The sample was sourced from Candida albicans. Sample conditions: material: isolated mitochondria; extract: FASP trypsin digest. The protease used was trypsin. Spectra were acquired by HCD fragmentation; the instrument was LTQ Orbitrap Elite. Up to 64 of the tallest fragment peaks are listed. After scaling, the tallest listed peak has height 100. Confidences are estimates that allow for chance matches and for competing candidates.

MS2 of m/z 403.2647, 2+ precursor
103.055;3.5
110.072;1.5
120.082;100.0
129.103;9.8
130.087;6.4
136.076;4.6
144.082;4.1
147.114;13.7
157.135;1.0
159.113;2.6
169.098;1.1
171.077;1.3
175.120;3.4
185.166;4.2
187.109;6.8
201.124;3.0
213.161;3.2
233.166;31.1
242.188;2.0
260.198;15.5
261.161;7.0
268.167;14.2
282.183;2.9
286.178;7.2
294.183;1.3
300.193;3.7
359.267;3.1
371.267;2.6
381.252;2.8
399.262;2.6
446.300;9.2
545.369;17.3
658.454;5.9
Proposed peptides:
#1 FLVSVIK 99%
PTMs: none | Bond coverage: 6 of 6 | Precursor neutral mass: 804.515 Da | Order taken from the database: none
Labelled peaks:
147.114,y1 +K
260.198,y2 +I
359.267,y3 +V
446.300,y4 +S
545.369,y5 +V
658.454,y6 +L
261.161,b2 +FL
129.103,y1-H2O
130.087,y1-NH3
242.188,y2-H2O
233.166,a2
159.113,internal VS-CO
169.098,internal VS-H2O
185.166,internal LV-CO
187.109,internal VS
213.161,internal LV
268.167,internal VSV-H2O
282.183,internal LVS-H2O
286.178,internal VSV
300.193,internal LVS
399.262,internal LVSV
120.082,imm F